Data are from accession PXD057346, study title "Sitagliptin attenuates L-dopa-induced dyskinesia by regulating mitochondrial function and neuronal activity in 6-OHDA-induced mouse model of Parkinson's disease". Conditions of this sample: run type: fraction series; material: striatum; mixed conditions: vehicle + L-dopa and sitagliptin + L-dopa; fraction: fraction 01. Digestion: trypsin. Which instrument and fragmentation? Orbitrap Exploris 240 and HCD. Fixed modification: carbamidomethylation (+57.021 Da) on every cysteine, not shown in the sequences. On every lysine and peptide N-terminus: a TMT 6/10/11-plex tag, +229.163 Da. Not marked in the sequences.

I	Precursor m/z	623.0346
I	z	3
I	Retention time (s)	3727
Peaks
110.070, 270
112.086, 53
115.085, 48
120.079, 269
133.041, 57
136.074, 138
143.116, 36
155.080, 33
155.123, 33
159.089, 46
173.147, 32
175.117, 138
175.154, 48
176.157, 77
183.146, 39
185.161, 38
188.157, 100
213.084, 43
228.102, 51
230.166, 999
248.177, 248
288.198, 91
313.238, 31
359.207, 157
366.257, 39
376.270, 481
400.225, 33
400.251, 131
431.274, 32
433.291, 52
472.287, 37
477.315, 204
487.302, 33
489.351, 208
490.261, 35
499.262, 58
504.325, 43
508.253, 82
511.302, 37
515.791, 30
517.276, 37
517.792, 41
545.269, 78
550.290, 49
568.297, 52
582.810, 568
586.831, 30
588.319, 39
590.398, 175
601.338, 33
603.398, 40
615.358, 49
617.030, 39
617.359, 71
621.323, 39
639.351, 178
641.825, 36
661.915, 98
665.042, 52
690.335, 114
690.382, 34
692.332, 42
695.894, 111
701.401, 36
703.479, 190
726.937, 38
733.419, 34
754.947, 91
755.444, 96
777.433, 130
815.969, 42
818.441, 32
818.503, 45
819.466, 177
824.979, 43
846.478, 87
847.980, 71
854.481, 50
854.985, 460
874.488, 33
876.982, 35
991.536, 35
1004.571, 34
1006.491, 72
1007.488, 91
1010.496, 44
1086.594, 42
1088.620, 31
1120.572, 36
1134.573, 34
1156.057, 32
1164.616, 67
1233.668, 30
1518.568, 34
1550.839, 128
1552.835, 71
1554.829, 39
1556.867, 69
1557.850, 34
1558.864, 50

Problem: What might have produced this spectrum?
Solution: EGQ[Deamidated]FKDIITK
Confidence: near certain, 98%

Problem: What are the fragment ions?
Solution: 230.17 whole tag | 582.81 b6^2 | 376.27 y1 | 120.08 immonium F | 477.32 y2 | 703.48 y4 | 639.35 b7^2 | 590.40 y3 | 359.21 b1 | 695.89 b8^2 | 661.92 y7^2 | 755.44 y9^2+i | 754.95 y9^2 | 545.27 b3 | 617.36 precursor-NH3^3 | 1164.62 b6 | 818.50 y5 | 692.33 b4 | 617.03 precursor-H2O^3 | 517.28 a3

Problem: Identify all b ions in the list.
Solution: b1, b3, b4, b6, b7 and b8.

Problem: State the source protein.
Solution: Clathrin heavy chain 1 (Cltc, Q68FD5), residues 1388 to 1397; number of other genes with the same peptide: 1.